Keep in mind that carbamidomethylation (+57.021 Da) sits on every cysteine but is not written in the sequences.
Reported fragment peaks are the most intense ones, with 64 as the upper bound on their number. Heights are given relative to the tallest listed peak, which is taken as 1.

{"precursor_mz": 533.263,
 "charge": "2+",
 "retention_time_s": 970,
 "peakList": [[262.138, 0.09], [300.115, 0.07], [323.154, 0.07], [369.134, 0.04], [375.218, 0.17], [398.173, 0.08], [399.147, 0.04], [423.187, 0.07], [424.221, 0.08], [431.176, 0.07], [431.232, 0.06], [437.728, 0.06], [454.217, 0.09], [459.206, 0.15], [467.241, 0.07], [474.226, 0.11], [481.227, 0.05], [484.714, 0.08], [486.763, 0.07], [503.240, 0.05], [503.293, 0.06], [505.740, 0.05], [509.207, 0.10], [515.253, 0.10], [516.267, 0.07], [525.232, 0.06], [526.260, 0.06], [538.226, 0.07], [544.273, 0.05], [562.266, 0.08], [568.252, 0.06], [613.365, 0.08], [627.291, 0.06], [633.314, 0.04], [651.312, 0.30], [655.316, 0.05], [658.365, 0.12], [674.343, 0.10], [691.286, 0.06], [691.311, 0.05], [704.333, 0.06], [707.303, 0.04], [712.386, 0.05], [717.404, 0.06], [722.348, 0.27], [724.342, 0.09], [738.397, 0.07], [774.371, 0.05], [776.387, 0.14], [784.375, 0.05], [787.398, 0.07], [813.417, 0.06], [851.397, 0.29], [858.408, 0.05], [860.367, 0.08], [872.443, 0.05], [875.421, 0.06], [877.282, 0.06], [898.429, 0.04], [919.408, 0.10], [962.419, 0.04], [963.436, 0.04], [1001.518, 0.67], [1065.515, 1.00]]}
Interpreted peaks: y2 at 262.138, b2-NH3 at 300.115, y3 at 375.218, b3 at 431.176, a4 at 516.267, b4-H2O at 526.260, b4 at 544.273, b5 at 691.311, b7 at 919.408, prec at 1065.515
First choice: RCNLM[Oxidation]LDK
Match confidence: strong, 90%
Other candidates: n/a
PTMs: oxidation on M5 | Chemical formula: C42H76N14O14S2 | Calculated monoisotopic mass: 1064.5107 Da | Cleavages seen: 5 of 7 | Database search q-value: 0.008 | Protein match: RagB/SusD family nutrient uptake outer membrane protein (BKM63_00025, A0A1J7BYA9) | Residues: 117-124 | Taxon: Flavobacterium johnsoniae

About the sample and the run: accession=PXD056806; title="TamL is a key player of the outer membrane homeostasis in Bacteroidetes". The sample was obtained from Flavobacterium johnsoniae. Conditions of this sample: medium: CYE medium. The protease here was trypsin. The peptides were measured on timsTOF Pro.